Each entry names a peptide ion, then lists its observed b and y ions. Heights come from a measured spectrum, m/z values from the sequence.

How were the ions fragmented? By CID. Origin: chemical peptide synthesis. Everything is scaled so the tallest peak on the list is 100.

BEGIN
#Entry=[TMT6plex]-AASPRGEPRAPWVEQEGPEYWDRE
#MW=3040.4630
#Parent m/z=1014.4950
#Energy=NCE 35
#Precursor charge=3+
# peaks
m/z 304.162 relInt 4 label y2 | m/z 372.244 relInt 1 label b2 | m/z 449.751 relInt 3 label b7 2+ | m/z 459.276 relInt 3 label b3 | m/z 576.328 relInt 4 label b9 2+ | m/z 605.268 relInt 1 label y4 |
m/z 611.846 relInt 2 label b10 2+ | m/z 712.430 relInt 3 label b5 | m/z 753.412 relInt 2 label b12 2+ | m/z 768.331 relInt 11 label y5 | m/z 769.452 relInt 6 label b6 | m/z 802.947 relInt 2 label b13 2+ |
m/z 861.873 relInt 2 label y13 2+ | m/z 867.468 relInt 17 label b14 2+ | m/z 897.374 relInt 4 label y6 | m/z 898.494 relInt 53 label b7 | m/z 910.400 relInt 2 label y14 2+ | m/z 931.497 relInt 6 label b15 2+ |
m/z 945.918 relInt 4 label y15 2+ | m/z 994.427 relInt 9 label y7 | m/z 995.547 relInt 9 label b8 | m/z 1051.448 relInt 19 label y8 | m/z 1073.056 relInt 100 label b18 2+ | m/z 1137.577 relInt 16 label b19 2+ |
m/z 1151.648 relInt 1 label b9 | m/z 1165.527 relInt 4 label y19 2+ | m/z 1180.491 relInt 3 label y9 | m/z 1219.109 relInt 1 label b20 2+ | m/z 1308.549 relInt 5 label y10 | m/z 1312.148 relInt 1 label b21 2+ |
m/z 1369.662 relInt 42 label b22 2+ | m/z 1371.139 relInt 15 label y23 2+ | m/z 1437.592 relInt 2 label y11 | m/z 1536.660 relInt 1 label y12 | m/z 1819.792 relInt 3 label y14 | m/z 1890.829 relInt 2 label y15
END

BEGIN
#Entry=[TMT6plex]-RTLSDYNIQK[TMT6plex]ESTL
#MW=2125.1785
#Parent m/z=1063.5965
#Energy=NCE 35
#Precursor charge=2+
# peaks
m/z 386.271 relInt 3 label b1 | m/z 487.319 relInt 2 label b2 | m/z 600.403 relInt 2 label b3 | m/z 660.859 relInt 1 label b9 2+ | m/z 687.435 relInt 3 label b4 | m/z 802.462 relInt 100 label b5 |
m/z 806.482 relInt 11 label y5 | m/z 839.488 relInt 21 label b10 2+ | m/z 904.009 relInt 50 label b11 2+ | m/z 934.541 relInt 9 label y6 | m/z 947.525 relInt 12 label b12 2+ | m/z 965.525 relInt 3 label b6 |
m/z 998.049 relInt 11 label b13 2+ | m/z 1047.625 relInt 5 label y7 | m/z 1079.568 relInt 6 label b7 | m/z 1161.668 relInt 4 label y8 | m/z 1192.652 relInt 5 label b8 | m/z 1320.711 relInt 8 label b9 |
m/z 1324.731 relInt 88 label y9 | m/z 1439.758 relInt 3 label y10 | m/z 1526.790 relInt 3 label y11 | m/z 1639.874 relInt 2 label y12 | m/z 1740.922 relInt 5 label y13
END

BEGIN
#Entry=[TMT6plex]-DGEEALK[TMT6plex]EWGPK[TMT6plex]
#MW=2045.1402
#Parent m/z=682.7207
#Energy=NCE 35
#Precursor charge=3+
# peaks
m/z 345.197 relInt 19 label b1 | m/z 376.276 relInt 19 label y1 | m/z 402.219 relInt 3 label b2 | m/z 473.328 relInt 30 label y2 | m/z 530.350 relInt 44 label y3 | m/z 531.261 relInt 24 label b3 |
m/z 601.345 relInt 37 label b7 2+ | m/z 601.869 relInt 34 label y6 2+ | m/z 658.411 relInt 13 label y7 2+ | m/z 660.304 relInt 38 label b4 | m/z 665.866 relInt 100 label b8 2+ | m/z 693.929 relInt 16 label y8 2+ |
m/z 716.429 relInt 37 label y4 | m/z 731.341 relInt 16 label b5 | m/z 758.450 relInt 48 label y9 2+ | m/z 787.417 relInt 45 label b10 2+ | m/z 822.972 relInt 4 label y10 2+ | m/z 835.943 relInt 4 label b11 2+ |
m/z 844.425 relInt 17 label b6 | m/z 845.472 relInt 27 label y5 | m/z 851.482 relInt 36 label y11 2+ | m/z 1201.683 relInt 2 label b7 | m/z 1202.730 relInt 3 label y6 | m/z 1330.725 relInt 2 label b8 |
m/z 1516.805 relInt 2 label b9 | m/z 1573.826 relInt 2 label b10
END

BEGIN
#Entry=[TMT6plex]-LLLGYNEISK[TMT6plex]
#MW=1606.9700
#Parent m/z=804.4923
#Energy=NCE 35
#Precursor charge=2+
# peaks
m/z 343.254 relInt 56 label b1 | m/z 376.276 relInt 16 label y1 | m/z 456.338 relInt 64 label b2 | m/z 463.308 relInt 32 label y2 | m/z 569.422 relInt 66 label b3 | m/z 576.392 relInt 33 label y3 |
m/z 626.444 relInt 28 label b4 | m/z 633.369 relInt 2 label y9 2+ | m/z 705.434 relInt 16 label y4 | m/z 789.507 relInt 26 label b5 | m/z 819.477 relInt 29 label y5 | m/z 903.550 relInt 15 label b6 |
m/z 982.541 relInt 24 label y6 | m/z 1032.593 relInt 30 label b7 | m/z 1039.562 relInt 100 label y7 | m/z 1145.677 relInt 23 label b8 | m/z 1152.646 relInt 57 label y8 | m/z 1232.709 relInt 13 label b9 |
m/z 1265.730 relInt 52 label y9
END

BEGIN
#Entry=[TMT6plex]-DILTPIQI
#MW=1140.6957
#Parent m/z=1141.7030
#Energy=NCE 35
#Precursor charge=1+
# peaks
m/z 345.197 relInt 12 label b1 | m/z 458.281 relInt 18 label b2 | m/z 470.297 relInt 4 label y4 | m/z 571.345 relInt 41 label y5 | m/z 672.413 relInt 100 label b4 | m/z 769.466 relInt 2 label b5 |
m/z 797.513 relInt 1 label y7 | m/z 882.550 relInt 35 label b6 | m/z 1010.608 relInt 61 label b7
END

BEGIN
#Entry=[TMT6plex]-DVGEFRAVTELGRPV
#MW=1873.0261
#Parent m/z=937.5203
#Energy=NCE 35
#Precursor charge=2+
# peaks
m/z 345.197 relInt 8 label b1 | m/z 386.222 relInt 3 label y7 2+ | m/z 428.262 relInt 1 label y4 | m/z 444.266 relInt 2 label b2 | m/z 471.274 relInt 2 label y9 2+ | m/z 501.287 relInt 4 label b3 |
m/z 502.772 relInt 1 label b7 2+ | m/z 541.346 relInt 14 label y5 | m/z 549.325 relInt 1 label y10 2+ | m/z 602.830 relInt 1 label b9 2+ | m/z 622.859 relInt 14 label y11 2+ | m/z 630.330 relInt 9 label b4 |
m/z 667.351 relInt 5 label b10 2+ | m/z 670.388 relInt 1 label y6 | m/z 687.380 relInt 1 label y12 2+ | m/z 715.891 relInt 23 label y13 2+ | m/z 723.893 relInt 9 label b11 2+ | m/z 752.404 relInt 3 label b12 2+ |
m/z 765.425 relInt 100 label y14 2+ | m/z 771.436 relInt 5 label y7 | m/z 777.398 relInt 7 label b5 | m/z 830.454 relInt 45 label b13 2+ | m/z 870.504 relInt 9 label y8 | m/z 878.981 relInt 20 label b14 2+ |
m/z 941.541 relInt 2 label y9 | m/z 1097.643 relInt 1 label y10 | m/z 1103.605 relInt 2 label b8 | m/z 1204.652 relInt 1 label b9 | m/z 1244.711 relInt 8 label y11 | m/z 1333.695 relInt 11 label b10 |
m/z 1446.779 relInt 1 label b11 | m/z 1503.800 relInt 2 label b12 | m/z 1529.844 relInt 2 label y14
END